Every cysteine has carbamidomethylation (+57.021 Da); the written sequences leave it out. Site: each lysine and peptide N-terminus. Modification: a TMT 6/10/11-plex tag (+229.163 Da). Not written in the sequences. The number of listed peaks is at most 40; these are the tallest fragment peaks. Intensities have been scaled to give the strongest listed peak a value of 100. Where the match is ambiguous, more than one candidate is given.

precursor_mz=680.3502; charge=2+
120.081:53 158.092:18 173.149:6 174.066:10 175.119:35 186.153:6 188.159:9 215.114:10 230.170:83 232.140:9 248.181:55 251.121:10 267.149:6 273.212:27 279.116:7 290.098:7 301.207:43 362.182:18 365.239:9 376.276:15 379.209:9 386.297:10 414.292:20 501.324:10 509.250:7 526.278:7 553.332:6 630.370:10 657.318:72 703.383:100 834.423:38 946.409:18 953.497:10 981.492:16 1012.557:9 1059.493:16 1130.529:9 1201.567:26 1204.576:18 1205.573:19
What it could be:
1) AISSDMFFGR | very strong, 99%
Precursor error: +0.2 ppm | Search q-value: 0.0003 | Measured neutral mass: 1358.686 Da | Stretches of unproven order: S4-D5
Peaks accounted for:
| m/z | ion |
|---|---|
| 703.383 | b5 |
| 230.170 | tag ion |
| 657.318 | y5 |
| 120.081 | imm(F) |
| 301.207 | b1 |
| 834.423 | b6 |
| 175.119 | y1 |
| 273.212 | a1 |
| 414.292 | b2 |
| 362.182 | y3-17 |
| 946.409 | y8 |
| 158.092 | y1-17 |
| 1059.493 | y9 |
| 981.492 | b7 |
| 386.297 | a2 |
| 251.121 | internal MF-28 |
| 215.114 | y2-17 |
| 953.497 | a7 |
| 501.324 | b3 |
| 379.209 | y3 |
| 232.140 | y2 |
| 279.116 | internal MF |
| 526.278 | y4 |
| 509.250 | y4-17 |
| 290.098 | internal SSD |

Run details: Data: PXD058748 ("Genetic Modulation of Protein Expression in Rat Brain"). The material is from Rattus norvegicus. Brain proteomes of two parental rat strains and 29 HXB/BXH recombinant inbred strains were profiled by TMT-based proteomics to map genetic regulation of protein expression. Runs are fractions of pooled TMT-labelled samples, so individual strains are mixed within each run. Experimental condition: material: whole brain. Digestion was done with trypsin. Fragment spectra were generated by HCD and measured on Orbitrap Fusion.